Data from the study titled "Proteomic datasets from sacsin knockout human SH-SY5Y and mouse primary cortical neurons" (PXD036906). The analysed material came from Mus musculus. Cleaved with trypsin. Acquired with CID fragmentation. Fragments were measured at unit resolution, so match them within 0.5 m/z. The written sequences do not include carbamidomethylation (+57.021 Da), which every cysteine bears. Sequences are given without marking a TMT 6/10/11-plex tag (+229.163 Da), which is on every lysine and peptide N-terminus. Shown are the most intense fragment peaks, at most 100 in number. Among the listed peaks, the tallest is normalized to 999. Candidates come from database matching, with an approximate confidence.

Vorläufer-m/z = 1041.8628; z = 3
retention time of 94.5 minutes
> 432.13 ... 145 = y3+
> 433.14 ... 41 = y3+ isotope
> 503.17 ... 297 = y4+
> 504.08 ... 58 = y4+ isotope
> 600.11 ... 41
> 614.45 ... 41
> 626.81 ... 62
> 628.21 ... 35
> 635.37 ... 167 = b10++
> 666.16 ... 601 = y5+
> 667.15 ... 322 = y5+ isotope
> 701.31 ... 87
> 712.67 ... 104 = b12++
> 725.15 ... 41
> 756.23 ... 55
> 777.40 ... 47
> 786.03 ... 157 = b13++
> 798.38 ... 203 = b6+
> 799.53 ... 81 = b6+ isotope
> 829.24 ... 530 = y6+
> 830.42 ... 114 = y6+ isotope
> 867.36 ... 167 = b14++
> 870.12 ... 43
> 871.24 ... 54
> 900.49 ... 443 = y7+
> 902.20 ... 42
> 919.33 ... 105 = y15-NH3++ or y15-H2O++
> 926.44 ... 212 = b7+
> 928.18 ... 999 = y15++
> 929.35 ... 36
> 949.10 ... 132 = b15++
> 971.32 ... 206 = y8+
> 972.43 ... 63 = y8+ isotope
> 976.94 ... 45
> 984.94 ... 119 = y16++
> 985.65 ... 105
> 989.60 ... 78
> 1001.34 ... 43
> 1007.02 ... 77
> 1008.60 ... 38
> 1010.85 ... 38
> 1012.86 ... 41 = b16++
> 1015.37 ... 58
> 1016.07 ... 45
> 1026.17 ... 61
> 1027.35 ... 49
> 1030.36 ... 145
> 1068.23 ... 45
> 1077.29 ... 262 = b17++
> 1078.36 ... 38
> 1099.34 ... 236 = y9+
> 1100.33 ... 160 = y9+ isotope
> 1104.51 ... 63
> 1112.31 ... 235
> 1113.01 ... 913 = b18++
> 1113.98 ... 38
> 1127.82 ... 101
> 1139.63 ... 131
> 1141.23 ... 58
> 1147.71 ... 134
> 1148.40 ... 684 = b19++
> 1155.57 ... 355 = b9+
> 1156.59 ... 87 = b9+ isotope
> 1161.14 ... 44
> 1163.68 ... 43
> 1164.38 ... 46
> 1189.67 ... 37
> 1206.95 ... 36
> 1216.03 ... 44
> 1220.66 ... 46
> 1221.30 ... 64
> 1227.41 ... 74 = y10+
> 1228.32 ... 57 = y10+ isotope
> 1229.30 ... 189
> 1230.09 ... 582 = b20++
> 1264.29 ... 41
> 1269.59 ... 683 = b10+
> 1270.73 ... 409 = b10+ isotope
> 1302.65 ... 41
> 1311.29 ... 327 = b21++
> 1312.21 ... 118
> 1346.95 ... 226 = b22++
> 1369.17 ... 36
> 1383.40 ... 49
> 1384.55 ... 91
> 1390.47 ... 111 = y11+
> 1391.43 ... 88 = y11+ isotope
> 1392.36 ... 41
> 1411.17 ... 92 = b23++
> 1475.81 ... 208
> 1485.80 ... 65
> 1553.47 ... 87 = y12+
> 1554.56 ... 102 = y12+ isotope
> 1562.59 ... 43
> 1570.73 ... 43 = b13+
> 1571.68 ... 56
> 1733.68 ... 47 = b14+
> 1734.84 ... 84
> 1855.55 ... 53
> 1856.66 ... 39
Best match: LGLTAIQTQNPGFYYQQAAYYAQER
Probability correct: 99%
Next best: n/a
Calculated mass: 3122.5664 Da; Error: +0.0 ppm; Share of listed intensity explained: 75%; Bonds covered: 16 of 24; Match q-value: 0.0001; Source protein: Trafficking protein particle complex subunit 11 (Trappc11, B2RXC1); Measured neutral mass: 3122.567 Da; Order not fixed by the main ion series: L1-I6, T8-Q9, P11-G12, E24-R25